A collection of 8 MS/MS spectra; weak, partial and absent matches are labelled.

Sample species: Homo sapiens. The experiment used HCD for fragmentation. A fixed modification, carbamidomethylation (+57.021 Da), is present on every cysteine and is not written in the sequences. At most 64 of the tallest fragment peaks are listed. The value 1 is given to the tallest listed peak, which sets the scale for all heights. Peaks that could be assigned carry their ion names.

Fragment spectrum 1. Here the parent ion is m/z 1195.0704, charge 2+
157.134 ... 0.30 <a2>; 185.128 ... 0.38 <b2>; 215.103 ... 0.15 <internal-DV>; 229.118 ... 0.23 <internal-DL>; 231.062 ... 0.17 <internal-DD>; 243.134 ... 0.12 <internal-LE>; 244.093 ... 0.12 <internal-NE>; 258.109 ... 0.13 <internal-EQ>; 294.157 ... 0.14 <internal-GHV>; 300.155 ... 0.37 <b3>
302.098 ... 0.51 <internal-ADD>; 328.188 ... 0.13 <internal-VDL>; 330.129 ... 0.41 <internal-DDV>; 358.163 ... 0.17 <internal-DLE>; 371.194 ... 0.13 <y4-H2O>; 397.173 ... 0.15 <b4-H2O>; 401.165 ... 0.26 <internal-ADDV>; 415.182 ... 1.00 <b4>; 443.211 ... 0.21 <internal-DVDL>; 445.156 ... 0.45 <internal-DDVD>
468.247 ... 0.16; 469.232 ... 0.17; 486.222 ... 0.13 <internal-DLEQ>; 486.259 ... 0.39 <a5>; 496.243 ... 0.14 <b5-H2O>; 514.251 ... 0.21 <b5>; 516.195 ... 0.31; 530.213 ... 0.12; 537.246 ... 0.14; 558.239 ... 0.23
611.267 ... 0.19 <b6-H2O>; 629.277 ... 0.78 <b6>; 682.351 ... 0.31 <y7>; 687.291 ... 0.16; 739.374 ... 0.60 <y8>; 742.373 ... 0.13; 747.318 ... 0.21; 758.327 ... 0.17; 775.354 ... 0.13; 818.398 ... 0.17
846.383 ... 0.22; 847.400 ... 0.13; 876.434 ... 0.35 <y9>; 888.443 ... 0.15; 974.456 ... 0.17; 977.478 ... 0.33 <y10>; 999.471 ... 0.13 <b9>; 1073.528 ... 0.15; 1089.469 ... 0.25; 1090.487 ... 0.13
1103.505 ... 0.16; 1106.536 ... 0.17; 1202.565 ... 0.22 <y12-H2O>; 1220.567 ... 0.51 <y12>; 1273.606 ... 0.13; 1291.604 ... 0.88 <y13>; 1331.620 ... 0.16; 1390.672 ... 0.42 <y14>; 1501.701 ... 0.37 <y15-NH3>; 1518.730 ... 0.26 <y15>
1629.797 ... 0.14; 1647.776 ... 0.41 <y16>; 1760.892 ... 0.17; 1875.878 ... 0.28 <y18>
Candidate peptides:
1) LADDVDLEQVANETHGHVGADLA (confidence 99%)
From protein: Transitional endoplasmic reticulum ATPase (VCP, P55072) | Location: 390-412 | Species: Homo sapiens | Residues whose order the peaks leave open: L1-A2, N12-E13, H17-A23

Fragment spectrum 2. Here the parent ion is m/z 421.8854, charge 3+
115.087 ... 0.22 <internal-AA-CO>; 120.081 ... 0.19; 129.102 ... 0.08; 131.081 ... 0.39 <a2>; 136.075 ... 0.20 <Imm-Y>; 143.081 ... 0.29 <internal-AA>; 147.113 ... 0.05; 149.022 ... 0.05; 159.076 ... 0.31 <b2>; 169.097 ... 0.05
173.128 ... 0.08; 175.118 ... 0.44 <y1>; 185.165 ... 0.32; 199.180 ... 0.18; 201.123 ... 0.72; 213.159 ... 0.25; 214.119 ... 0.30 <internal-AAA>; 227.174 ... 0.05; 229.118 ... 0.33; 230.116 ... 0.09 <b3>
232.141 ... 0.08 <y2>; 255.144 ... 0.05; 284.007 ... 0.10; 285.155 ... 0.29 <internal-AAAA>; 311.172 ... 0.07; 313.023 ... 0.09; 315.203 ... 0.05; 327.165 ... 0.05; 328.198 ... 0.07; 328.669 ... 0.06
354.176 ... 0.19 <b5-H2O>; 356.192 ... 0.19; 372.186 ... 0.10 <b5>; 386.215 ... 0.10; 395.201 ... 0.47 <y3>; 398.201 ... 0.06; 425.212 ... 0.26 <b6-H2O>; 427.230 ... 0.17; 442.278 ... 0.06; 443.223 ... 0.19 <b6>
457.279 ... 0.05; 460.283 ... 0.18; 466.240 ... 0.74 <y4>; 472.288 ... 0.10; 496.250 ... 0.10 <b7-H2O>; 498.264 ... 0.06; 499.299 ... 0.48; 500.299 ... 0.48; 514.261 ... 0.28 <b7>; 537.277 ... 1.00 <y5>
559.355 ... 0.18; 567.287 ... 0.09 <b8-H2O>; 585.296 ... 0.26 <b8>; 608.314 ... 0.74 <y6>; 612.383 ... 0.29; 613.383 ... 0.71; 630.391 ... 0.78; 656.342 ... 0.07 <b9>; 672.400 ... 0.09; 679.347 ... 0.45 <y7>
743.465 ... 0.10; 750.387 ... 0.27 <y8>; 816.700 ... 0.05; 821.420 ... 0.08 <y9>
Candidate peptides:
1) SAAAAAAAAAAAYGR (confidence 99%)
From protein: Transducin-like enhancer protein 4 (TLE4, Q04727) | Location: 404-418 | Species: Homo sapiens | Residues whose order the peaks leave open: S1-A2

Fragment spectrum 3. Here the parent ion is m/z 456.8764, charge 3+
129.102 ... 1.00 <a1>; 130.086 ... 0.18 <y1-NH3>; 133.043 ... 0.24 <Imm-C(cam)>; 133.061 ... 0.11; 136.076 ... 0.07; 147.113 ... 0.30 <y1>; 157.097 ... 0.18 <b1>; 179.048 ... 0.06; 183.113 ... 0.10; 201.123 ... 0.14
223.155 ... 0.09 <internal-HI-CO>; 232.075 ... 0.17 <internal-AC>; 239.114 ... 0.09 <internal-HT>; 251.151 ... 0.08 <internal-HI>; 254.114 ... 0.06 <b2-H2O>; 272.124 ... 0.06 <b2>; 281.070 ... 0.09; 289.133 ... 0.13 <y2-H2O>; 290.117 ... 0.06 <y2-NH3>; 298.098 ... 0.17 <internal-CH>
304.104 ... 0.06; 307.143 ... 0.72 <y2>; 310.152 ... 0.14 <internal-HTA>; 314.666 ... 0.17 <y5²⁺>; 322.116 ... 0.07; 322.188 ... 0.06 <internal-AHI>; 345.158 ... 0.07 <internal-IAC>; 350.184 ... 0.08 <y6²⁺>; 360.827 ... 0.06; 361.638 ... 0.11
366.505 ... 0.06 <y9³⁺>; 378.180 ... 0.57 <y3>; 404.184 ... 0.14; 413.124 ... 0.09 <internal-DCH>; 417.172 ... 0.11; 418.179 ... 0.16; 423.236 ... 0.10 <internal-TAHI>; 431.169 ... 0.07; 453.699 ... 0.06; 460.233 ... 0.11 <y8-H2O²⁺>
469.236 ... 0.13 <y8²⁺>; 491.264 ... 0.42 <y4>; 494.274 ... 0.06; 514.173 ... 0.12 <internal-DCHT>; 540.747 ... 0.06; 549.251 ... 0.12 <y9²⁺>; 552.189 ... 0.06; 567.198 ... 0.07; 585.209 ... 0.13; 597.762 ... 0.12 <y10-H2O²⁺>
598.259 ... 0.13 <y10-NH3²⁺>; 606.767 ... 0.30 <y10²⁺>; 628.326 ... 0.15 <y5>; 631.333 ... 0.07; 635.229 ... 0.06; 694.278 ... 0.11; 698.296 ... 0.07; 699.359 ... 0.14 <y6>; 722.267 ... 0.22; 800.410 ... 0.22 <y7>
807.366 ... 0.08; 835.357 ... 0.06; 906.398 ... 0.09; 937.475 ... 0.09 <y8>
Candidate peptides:
1) [Carbamyl]-LDCHTAHIACK (confidence 50%)
2) [Carbamyl]-IDCHTAHIACK (confidence 50%)

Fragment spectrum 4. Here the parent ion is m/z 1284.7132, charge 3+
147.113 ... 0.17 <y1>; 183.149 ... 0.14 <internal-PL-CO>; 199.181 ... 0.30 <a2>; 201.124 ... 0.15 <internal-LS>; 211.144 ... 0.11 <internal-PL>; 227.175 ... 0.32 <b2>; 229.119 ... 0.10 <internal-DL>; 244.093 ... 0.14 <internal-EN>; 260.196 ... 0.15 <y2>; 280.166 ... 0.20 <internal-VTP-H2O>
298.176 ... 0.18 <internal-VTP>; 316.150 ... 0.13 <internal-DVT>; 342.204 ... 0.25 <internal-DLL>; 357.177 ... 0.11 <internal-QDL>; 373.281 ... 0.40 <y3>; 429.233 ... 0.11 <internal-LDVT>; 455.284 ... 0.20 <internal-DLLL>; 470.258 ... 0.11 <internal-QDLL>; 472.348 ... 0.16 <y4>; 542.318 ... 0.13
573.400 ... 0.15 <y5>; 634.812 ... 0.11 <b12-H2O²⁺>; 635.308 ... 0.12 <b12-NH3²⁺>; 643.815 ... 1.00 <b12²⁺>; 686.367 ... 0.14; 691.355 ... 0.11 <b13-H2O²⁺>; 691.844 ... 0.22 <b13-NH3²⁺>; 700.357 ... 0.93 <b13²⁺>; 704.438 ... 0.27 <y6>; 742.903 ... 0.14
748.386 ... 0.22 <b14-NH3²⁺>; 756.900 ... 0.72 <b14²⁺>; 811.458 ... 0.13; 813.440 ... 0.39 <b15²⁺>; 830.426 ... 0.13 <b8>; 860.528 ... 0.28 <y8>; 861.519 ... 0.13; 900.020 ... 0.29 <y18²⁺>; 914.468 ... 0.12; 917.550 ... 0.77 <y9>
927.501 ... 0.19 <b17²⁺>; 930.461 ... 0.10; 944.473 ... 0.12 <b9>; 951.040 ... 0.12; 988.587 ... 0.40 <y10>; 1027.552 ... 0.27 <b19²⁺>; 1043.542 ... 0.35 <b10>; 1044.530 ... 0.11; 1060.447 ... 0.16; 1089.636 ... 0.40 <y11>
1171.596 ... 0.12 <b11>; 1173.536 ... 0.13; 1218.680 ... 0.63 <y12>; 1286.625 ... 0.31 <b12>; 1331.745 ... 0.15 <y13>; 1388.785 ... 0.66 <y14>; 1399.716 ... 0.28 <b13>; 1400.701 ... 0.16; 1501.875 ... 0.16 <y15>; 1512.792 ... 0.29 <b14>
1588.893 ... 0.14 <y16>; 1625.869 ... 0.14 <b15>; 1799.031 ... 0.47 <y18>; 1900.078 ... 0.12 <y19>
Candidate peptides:
1) ILSGDKSENVQDLLLLDVTPLSLGIETAGGVMTVLIK (confidence 99%)
From protein: Heat shock cognate 71 kDa protein (HSPA8, P11142) | Location: 379-415 | Species: Homo sapiens | Residues whose order the peaks leave open: S3-E8, L16-D17, P20-L21, G30-V31

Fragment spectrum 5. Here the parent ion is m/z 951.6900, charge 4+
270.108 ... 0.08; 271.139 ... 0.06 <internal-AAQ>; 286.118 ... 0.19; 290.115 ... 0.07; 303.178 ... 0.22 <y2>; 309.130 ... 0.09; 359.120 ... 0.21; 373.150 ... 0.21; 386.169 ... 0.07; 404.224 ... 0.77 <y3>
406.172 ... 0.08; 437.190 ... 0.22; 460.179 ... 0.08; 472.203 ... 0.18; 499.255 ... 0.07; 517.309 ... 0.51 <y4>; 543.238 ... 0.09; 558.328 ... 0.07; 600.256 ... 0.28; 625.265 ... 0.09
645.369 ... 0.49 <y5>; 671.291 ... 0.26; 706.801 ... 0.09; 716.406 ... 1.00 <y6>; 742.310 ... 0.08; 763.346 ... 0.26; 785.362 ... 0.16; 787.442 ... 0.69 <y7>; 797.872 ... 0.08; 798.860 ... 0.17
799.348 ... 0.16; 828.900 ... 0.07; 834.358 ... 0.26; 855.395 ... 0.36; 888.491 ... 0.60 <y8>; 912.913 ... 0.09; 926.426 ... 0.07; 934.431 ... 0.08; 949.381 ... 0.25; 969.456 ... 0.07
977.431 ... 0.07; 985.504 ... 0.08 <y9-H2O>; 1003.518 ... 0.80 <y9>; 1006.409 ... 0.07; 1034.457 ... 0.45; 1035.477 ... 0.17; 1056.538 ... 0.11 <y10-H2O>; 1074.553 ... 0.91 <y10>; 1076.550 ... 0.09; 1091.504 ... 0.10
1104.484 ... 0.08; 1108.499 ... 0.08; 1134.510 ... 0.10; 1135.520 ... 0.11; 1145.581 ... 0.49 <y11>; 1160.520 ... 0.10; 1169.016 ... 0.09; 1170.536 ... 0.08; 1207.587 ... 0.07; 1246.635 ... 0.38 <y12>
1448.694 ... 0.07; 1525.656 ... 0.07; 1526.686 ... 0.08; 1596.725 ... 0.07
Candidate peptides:
1) GYDQSAYDGKDYIALN[Deamidated]EHLRSCTAADTAAQITQR (confidence 40%)
2) GYDQ[Deamidated]SAYDGKDYIALNEHLRSCTAADTAAQITQR (confidence 40%)
3) GYDQSAYDGKDYIALNEHLRSCTAADTAAQITQR with an M+1 precursor (confidence 10%)

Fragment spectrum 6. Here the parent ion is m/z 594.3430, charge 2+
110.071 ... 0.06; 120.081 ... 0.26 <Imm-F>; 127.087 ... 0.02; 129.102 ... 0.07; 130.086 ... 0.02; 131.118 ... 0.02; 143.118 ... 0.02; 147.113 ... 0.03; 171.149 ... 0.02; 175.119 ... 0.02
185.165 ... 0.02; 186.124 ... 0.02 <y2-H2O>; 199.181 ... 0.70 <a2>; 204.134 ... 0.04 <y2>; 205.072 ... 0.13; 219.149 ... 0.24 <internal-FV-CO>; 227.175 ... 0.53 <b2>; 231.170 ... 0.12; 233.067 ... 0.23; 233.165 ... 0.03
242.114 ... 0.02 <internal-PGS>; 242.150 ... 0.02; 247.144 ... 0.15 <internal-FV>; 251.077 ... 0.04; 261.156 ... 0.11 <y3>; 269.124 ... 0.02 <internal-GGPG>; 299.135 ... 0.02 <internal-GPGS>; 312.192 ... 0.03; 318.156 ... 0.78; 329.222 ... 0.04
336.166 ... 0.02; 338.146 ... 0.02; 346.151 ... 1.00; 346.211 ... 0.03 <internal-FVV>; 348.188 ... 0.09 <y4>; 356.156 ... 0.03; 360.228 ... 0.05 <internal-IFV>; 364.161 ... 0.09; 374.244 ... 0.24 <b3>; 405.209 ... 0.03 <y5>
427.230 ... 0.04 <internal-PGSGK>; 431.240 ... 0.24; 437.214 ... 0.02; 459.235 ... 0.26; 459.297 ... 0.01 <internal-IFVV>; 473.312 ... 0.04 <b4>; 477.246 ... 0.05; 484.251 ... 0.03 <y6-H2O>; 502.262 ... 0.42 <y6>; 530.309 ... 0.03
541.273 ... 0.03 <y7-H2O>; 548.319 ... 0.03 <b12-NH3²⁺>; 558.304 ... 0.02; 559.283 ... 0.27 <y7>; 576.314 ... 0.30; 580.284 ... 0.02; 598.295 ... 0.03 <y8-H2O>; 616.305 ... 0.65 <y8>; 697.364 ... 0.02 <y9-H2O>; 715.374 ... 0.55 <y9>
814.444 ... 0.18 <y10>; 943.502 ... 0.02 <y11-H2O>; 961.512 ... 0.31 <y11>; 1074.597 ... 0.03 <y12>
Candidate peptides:
1) IIFVVGGPGSGKG (confidence 99%)
From protein: Adenylate kinase isoenzyme 1 (AK1, P00568) | Location: 10-22 | Species: Homo sapiens | Residues whose order the peaks leave open: K12-G13

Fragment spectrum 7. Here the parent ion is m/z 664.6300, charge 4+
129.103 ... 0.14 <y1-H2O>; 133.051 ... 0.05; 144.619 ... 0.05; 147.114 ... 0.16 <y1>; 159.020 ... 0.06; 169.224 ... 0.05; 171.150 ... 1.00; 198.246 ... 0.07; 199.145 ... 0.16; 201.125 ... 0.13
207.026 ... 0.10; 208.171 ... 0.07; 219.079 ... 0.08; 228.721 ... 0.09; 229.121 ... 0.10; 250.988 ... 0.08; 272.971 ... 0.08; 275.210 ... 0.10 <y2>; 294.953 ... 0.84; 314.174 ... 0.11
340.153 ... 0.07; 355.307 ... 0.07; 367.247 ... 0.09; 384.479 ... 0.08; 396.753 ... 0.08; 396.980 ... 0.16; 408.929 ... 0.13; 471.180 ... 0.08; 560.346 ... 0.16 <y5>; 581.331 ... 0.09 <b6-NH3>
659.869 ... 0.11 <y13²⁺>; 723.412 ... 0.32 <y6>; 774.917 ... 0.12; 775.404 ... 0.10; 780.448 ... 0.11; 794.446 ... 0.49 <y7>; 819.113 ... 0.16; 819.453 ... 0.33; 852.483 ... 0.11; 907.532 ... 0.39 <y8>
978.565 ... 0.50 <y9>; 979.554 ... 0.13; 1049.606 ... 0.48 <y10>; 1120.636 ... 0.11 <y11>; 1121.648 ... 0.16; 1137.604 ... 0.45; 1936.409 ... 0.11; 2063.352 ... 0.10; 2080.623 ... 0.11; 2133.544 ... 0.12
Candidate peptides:
1) ITGLNVLRIIN[Deamidated]EPTAAAIAYGLDKK (confidence 50%)
2) ITGLN[Deamidated]VLRIINEPTAAAIAYGLDKK (confidence 25%)
3) ITGLNVLRIINEPTAAAIAYGLDKK with an M+1 precursor (confidence 15%)
From protein: Heat shock-related 70 kDa protein 2 (HSPA2, P54652) | Location: 165-189 | Species: Homo sapiens

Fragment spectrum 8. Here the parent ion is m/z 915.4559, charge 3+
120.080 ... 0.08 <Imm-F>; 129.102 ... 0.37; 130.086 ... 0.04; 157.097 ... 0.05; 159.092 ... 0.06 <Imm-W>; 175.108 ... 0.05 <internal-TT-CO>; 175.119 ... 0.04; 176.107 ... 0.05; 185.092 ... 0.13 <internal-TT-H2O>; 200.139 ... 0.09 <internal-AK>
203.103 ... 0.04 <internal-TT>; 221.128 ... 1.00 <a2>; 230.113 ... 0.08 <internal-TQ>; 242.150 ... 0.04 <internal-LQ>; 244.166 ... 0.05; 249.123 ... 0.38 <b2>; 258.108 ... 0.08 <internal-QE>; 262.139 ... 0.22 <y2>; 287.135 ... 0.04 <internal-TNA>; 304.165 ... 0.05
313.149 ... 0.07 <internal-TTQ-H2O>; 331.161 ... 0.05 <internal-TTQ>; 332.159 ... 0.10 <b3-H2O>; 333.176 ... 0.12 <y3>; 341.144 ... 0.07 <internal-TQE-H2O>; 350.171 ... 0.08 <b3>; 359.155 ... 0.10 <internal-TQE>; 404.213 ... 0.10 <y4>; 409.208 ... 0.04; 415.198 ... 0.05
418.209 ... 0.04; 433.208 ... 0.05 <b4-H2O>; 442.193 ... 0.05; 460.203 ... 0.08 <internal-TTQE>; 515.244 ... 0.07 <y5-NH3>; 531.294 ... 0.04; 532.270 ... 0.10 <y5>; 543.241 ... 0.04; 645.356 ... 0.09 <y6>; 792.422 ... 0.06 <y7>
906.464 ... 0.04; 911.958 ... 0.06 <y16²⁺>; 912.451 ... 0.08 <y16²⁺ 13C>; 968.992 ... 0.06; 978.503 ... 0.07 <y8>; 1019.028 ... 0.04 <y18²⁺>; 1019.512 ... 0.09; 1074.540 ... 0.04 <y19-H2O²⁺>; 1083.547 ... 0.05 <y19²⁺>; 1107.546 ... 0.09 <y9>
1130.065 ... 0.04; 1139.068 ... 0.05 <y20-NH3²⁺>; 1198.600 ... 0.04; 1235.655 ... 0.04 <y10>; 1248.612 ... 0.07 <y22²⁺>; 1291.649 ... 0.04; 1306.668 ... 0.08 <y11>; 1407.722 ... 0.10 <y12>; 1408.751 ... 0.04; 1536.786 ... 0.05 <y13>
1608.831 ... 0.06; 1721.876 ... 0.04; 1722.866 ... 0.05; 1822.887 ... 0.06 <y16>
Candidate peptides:
1) TFTTQETITNAETAKEWFLQAAKD (confidence 99%)
From protein: Glucose-6-phosphate isomerase (GPI, P06744) | Location: 212-235 | Species: Homo sapiens | Residues whose order the peaks leave open: T1-F2, T4-Q5, T7-I8, T9-A11, K23-D24